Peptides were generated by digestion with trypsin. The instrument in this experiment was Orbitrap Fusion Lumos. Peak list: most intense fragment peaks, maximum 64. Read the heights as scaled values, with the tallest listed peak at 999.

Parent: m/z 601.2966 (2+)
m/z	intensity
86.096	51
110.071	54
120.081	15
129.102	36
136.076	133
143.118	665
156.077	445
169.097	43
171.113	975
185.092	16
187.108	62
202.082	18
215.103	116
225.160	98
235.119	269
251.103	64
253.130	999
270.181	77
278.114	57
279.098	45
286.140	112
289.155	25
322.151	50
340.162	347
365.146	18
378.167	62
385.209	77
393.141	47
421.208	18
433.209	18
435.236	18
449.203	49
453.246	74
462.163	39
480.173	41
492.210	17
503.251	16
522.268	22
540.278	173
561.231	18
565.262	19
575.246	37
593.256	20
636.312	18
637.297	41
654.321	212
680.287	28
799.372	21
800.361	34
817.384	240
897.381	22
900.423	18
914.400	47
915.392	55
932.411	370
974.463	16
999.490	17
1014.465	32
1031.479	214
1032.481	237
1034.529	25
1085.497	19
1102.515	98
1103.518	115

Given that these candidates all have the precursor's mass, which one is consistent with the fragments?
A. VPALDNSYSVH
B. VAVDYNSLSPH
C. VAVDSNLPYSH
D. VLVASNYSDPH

Result: B, VAVDYNSLSPH.

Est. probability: 99%
Labelled peaks:
mz,ion
86.10,Imm-L/I
110.07,Imm-H
136.08,Imm-Y
143.12,a2
156.08,y1
171.11,b2
185.09,internal SP
187.11,internal VD-CO
202.08,internal NS
215.10,internal VD
235.12,y2-H2O
251.10,internal DY-CO
253.13,y2
270.18,b3
278.11,internal YN
279.10,internal DY
286.14,internal AVD
322.15,y3-H2O
340.16,y3
365.15,internal YNS
378.17,internal VDY
385.21,b4
393.14,internal DYN
435.24,y4-H2O
449.20,internal AVDY
453.25,y4
480.17,internal DYNS
492.21,internal VDYN
522.27,y5-H2O
540.28,y5
636.31,y6-H2O
637.30,y6-NH3
654.32,y6
799.37,y7-H2O
800.36,y7-NH3
817.38,y7
914.40,y8-H2O
915.39,y8-NH3
932.41,y8
1031.48,y9
1032.48,y9 13C
1085.50,y10-NH3
1102.52,y10
1103.52,y10 13C